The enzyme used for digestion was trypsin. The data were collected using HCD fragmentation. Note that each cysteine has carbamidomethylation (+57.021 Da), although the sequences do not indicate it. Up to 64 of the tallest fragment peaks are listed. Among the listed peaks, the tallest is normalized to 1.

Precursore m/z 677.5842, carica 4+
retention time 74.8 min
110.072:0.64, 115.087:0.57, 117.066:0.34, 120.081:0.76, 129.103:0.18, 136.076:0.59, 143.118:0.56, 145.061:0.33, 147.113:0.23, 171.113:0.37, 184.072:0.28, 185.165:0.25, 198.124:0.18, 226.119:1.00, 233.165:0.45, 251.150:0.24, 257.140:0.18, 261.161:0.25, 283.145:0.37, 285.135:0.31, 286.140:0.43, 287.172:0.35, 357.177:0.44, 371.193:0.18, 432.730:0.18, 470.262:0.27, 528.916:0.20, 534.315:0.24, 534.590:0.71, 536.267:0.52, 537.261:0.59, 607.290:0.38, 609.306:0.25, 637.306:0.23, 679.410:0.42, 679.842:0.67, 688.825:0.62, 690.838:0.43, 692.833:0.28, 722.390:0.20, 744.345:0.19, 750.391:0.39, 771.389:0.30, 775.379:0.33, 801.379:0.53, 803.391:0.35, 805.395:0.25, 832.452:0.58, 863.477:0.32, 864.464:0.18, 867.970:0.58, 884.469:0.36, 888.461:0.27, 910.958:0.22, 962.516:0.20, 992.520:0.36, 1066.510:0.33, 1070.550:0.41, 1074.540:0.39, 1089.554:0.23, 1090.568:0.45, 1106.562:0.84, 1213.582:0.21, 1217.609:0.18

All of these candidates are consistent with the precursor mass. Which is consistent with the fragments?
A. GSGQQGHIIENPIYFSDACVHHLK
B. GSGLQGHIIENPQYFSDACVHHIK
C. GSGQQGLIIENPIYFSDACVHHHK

Selected: B, GSGLQGHIIENPQYFSDACVHHIK. Series b and y, matched ions: 9 for A, 15 for B and 2 for C.

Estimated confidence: high
Explained peaks: 1106.562: b11; 120.081: imm. F; 534.590: y13 3+; 110.072: imm. H; 688.825: y11 2+; 136.076: imm. Y; 801.379: y13 2+; 357.177: internal IEN; 750.391: b8; 607.290: y10 2+; 992.520: b10; 117.066: a2; 145.061: b2; 1066.510: y9; 863.477: b9; 184.072: b3-H2O; 470.262: internal IIEN; 534.315: y4; 147.113: y1; 637.306: b7; 1213.582: y10; 722.390: a8; 744.345: y12-NH3 2+; 432.730: y7 2+; 129.103: y1-H2O